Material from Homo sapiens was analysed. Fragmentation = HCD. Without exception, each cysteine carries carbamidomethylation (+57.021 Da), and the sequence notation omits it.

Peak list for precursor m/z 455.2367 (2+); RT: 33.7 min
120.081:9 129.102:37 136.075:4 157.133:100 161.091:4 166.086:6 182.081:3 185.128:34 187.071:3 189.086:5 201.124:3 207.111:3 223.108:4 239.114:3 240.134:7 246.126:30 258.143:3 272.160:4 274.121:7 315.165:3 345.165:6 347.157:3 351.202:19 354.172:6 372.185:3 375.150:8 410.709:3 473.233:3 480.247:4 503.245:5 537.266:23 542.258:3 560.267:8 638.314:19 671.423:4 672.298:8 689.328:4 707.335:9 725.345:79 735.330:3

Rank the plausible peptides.
ALSTGEKGF (high)

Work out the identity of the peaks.
y1 at 166.086, y2 at 223.108, y3 at 351.202, y4 at 480.247, y5 at 537.266, y6 at 638.314, y7 at 725.345, b2 at 185.128, b3 at 272.160, y7-18 at 707.335, y7-18^2 at 354.172, y8-18^2 at 410.709, a2 at 157.133, int. ST-28 at 161.091, int. GE at 187.071, int. ST at 189.086, int. LS at 201.124, int. EK-18 at 240.134, int. EK at 258.143, int. GEK at 315.165, int. GEKG at 372.185, int. STGE at 375.150, imm. F at 120.081